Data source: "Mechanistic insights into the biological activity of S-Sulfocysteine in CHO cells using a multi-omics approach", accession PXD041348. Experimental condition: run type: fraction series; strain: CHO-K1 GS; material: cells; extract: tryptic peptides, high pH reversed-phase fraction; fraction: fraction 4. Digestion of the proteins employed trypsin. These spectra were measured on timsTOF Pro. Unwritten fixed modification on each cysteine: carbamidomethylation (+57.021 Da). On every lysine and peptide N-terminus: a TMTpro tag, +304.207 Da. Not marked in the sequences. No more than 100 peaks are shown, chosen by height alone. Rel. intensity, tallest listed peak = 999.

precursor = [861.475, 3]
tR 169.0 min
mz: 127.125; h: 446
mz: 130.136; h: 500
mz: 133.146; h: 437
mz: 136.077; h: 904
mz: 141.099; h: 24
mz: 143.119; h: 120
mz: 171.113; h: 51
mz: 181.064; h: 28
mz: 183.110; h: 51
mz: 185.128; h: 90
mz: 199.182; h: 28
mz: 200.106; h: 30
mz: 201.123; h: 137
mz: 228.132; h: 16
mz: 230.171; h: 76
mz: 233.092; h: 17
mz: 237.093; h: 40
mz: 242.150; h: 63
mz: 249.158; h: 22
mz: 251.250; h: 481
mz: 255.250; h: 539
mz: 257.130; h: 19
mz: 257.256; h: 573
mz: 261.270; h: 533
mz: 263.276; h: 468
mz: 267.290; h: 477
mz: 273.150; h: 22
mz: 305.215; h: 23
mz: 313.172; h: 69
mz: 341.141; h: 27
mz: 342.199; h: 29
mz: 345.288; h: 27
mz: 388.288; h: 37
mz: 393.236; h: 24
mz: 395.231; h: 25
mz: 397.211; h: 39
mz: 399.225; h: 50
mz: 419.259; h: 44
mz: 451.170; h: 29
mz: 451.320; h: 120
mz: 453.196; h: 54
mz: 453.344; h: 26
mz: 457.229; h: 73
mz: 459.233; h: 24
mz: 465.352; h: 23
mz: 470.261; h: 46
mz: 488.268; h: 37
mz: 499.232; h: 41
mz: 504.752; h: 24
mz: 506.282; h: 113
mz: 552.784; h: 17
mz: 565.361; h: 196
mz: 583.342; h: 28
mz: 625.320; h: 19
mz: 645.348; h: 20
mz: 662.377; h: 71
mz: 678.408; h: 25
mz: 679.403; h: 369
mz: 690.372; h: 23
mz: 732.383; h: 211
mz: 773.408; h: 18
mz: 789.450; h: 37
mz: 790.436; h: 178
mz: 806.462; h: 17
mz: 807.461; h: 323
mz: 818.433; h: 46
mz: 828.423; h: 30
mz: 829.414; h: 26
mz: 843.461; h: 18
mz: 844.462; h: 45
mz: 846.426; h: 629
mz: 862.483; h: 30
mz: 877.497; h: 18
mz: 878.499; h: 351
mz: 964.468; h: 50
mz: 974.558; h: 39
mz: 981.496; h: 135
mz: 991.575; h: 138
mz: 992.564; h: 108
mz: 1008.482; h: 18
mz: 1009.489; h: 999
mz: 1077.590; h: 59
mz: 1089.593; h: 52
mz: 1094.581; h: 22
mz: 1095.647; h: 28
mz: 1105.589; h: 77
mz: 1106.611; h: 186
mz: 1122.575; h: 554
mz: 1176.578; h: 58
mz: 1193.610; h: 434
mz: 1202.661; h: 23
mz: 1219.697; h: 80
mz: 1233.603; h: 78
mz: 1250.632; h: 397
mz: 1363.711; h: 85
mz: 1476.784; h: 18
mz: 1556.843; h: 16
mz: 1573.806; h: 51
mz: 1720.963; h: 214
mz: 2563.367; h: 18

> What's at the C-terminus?
Lysine (K).

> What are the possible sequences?
NSPENYLAGLLDLAQNNK
Chance of being right: 0.99
Competing matches: none

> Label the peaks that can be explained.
[(127.13, "reporter ion"), (130.14, "reporter ion"), (133.15, "reporter ion"), (136.08, "immonium Y"), (143.12, "internal-GL-CO"), (171.11, "internal-GL"), (185.13, "internal-LA"), (242.15, "internal-LAG"), (305.22, "cleaved tag"), (342.20, "internal-LLD"), (399.23, "internal-GLLD"), (419.26, "b1"), (451.32, "y1"), (506.28, "b2"), (565.36, "y2"), (662.38, "y3-NH3"), (679.40, "y3"), (732.38, "b4"), (789.45, "y4-H2O"), (790.44, "y4-NH3"), (807.46, "y4"), (818.43, "a5"), (828.42, "b5-H2O"), (846.43, "b5"), (878.50, "y5"), (974.56, "y6-NH3"), (981.50, "a6"), (991.58, "y6"), (1009.49, "b6"), (1089.59, "y7-NH3"), (1094.58, "a7"), (1106.61, "y7"), (1122.58, "b7"), (1176.58, "b8-NH3"), (1193.61, "b8"), (1202.66, "y8-NH3"), (1219.70, "y8"), (1233.60, "b9-NH3"), (1250.63, "b9"), (1363.71, "b10"), (1476.78, "b11"), (1573.81, "b12-H2O")]